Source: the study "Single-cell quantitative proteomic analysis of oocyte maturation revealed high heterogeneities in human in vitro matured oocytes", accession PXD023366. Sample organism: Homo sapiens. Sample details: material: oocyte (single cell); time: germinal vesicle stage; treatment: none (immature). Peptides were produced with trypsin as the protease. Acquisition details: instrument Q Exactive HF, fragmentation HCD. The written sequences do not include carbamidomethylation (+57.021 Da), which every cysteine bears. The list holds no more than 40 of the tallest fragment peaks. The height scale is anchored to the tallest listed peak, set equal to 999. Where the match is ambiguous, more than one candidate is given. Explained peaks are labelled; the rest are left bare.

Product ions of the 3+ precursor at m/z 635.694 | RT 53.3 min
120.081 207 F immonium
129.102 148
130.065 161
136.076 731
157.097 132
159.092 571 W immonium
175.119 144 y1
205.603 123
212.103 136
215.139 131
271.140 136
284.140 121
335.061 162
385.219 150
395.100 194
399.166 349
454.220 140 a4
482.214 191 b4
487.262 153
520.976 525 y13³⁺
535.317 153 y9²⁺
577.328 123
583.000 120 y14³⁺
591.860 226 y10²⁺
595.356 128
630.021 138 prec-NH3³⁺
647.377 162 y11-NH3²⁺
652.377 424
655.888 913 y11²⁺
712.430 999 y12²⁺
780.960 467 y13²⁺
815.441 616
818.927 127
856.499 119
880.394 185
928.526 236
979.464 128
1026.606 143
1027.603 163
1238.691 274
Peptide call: GTWHIQILGFPLRPNR
Estimated confidence: 0.90
Alternative assignments: none found
Mods: none
Chemical formula: C89H137N27O20
Share of listed intensity explained: 47%
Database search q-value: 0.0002
Protein match: Bone morphogenetic protein 15 (BMP15, O95972)
Residues: 110-125
Order taken from the database: G1-T2, L8-N15
Probably mixed in: VGNPWDPNVLYGPLHTK [z=3] - b2 157.097, b3 271.140, y3 385.219, y5 595.356, y6 652.377, y7 815.441, b8 880.394, y8 928.526, b9 979.464, y11 1238.691